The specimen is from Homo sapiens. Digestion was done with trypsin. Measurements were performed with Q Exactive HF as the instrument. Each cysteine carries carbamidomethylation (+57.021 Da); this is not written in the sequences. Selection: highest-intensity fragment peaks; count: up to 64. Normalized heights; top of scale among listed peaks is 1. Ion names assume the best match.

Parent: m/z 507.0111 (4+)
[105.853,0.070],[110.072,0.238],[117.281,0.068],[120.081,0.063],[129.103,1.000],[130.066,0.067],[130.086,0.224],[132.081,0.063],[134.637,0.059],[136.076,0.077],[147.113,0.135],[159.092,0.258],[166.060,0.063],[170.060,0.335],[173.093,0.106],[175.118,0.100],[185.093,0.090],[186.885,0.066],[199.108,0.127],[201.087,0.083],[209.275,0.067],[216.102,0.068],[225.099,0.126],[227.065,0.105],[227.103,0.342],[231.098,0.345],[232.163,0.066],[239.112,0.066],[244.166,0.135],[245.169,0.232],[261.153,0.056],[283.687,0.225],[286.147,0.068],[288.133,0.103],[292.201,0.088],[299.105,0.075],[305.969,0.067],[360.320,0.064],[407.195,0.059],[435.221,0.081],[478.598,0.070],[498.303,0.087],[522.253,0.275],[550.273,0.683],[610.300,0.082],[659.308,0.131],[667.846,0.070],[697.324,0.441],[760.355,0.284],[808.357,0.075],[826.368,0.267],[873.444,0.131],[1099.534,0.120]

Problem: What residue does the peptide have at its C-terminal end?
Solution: Lysine, written K.

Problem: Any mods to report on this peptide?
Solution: No modifications to list.

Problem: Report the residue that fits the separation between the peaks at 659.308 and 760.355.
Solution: Spacing 101.047 -> threonine (T), residue mass 101.048.

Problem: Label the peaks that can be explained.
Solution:
- 110.072: imm(H)
- 129.103: y1-H2O
- 130.086: y1-NH3
- 147.113: y1
- 261.153: y2
- 435.221: y4
- 498.303: b4
- 522.253: y5
- 550.273: y10²⁺
- 659.308: y6
- 760.355: y7
- 873.444: y8
- 1099.534: y10

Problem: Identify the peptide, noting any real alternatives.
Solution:
#1 LKQQIAEDPELTHSSSNK - 99%

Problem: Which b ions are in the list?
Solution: b4.

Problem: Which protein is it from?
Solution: Ras-related protein Rab-23 (RAB23, Q9ULC3), residues 173 to 190.